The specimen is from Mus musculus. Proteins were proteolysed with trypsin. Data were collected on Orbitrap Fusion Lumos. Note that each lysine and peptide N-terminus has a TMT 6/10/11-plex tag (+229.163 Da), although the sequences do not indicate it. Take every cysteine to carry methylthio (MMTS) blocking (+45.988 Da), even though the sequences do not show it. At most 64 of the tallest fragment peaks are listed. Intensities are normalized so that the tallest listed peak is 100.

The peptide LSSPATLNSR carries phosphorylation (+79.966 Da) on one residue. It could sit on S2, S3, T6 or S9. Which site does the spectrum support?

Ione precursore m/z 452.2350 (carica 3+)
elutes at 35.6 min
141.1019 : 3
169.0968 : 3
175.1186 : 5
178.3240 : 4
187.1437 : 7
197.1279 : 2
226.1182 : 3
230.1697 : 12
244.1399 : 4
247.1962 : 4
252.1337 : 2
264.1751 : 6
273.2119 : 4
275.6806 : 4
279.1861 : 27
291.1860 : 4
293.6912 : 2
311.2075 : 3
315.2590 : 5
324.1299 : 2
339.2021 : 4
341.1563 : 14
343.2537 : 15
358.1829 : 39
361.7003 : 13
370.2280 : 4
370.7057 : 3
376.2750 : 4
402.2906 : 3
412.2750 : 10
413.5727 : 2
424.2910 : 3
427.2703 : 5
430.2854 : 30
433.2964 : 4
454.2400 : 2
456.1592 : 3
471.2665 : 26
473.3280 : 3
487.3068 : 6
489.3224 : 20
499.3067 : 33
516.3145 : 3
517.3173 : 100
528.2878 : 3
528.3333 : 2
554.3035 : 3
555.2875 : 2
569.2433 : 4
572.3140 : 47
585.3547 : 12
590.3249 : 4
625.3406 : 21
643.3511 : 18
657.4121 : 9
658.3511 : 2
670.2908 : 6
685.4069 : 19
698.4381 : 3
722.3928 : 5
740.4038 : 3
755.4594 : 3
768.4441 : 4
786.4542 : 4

A fit to y3 at 456.1592, y4 at 569.2433 and b6 at 786.4542 is obtained with S9 and not with T6. The assignment to S9 agrees with b3 at 517.3173, y5 at 670.2908 and b5 at 685.4069, while the assignment to S3 does not. S9 accounts for b2 at 430.2854, b3 at 517.3173 and b5 at 685.4069, which S2 cannot do. The modified residue is S9: LSSPATLNS[Phospho]R.

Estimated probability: 99%
Annotated peaks: 141.10: int. PA-CO, 169.10: int. PA, 175.12: y1, 230.17: whole tag, 244.14: y2-H3PO4, 315.26: a1, 343.25: b1, 358.18: y3-H3PO4, 370.71: y7-H3PO4++, 402.29: a2, 412.28: b2-H2O, 430.29: b2, 456.16: y3, 471.27: y4-H3PO4, 489.32: a3, 499.31: b3-H2O, 517.32: b3, 569.24: y4, 572.31: y5-H3PO4, 643.35: y6-H3PO4, 657.41: a5, 670.29: y5, 685.41: b5, 740.40: y7-H3PO4, 768.44: b6-H2O, 786.45: b6